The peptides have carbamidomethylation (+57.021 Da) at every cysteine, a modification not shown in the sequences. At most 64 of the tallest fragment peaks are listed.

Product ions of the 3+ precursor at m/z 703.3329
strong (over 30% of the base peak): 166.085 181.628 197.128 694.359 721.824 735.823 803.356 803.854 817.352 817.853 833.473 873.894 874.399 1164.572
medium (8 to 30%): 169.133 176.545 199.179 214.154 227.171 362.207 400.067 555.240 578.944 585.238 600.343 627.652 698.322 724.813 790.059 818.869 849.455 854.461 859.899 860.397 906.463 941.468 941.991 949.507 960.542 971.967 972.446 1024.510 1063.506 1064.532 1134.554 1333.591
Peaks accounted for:
- 817.853: b15^2 M+1
- 874.399: b16^2 M+1
- 817.352: b15^2
- 873.894: b16^2
- 166.085: y1
- 735.823: b14^2
- 1333.591: b13
- 362.207: y3
- 698.322: b6
- 585.238: b5
- 971.967: b18^2
Call: GQDFHIAGESYAGHYIPVF
Reliability: very likely, 90%
Monoisotopic mass: 2106.9799 Da
Precursor mass error: -1.5 ppm
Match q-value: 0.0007
Termini: one end was not made by the enzyme
Residues whose order the peaks leave open: G1-H5, A7-G13, P17-V18

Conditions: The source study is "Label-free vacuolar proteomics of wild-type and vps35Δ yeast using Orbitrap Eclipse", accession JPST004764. Sample: Saccharomyces cerevisiae. Proteins were digested with trypsin. The measurements used Orbitrap Eclipse as the mass spectrometer and HCD for fragmentation.